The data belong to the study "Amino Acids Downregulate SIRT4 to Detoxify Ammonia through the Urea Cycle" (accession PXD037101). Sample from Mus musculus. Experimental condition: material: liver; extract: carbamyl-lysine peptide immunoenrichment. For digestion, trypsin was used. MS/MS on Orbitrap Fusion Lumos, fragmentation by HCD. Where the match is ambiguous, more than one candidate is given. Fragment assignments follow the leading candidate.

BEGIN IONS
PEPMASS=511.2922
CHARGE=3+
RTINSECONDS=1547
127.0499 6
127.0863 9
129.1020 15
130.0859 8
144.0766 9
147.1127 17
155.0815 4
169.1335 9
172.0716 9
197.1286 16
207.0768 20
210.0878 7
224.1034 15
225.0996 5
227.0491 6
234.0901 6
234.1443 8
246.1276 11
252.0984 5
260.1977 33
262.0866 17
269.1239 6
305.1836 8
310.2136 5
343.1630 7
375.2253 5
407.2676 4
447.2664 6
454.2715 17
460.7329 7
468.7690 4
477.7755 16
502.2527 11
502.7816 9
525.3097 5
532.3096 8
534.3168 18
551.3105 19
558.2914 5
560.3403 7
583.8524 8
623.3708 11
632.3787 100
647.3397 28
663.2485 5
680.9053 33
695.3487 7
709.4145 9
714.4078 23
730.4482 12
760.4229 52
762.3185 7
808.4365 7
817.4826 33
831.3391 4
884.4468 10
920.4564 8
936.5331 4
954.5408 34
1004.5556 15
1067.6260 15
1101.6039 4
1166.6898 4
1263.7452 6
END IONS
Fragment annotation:
- y(1), 147.1127
- y(2), 260.1977
- y(3), 375.2253
- y(4), 560.3403
- y(6), 730.4482
- y(7), 817.4826
- y(8), 954.5408
- y(8)++, 477.7755
- y(9), 1067.6260
- y(9)++, 534.3168
- y(10), 1166.6898
- y(10)++, 583.8524
- y(11), 1263.7452
- y(11)++, 632.3787
- y(12)++, 680.9053
- y(12)+++, 454.2715
- y(13)++, 709.4145
- b(2), 172.0716
- b(3), 269.1239
- y(1)-H2O, 129.1020
- y(1)-NH3, 130.0859
- y(8)-H2O, 936.5331
- y(8)-H2O++, 468.7690
- y(9)-H2O++, 525.3097
- y(11)-H2O++, 623.3708
- b(3)-NH3, 252.0984
- a(2), 144.0766
- internal-GP-CO, 127.0863
- internal-GP, 155.0815
- internal-PV-CO, 169.1335
- internal-PV, 197.1286
- internal-HS, 225.0996
- internal-PVI, 310.2136
- internal-PPVI, 407.2676
ID: NGPPVIHSGIK[Carbamidomethyl]DLK
Confidence: 0.90
Modifications: carbamidomethylation on K11
Error: +1.9 ppm
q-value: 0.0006
Stretches of unproven order: G9-I10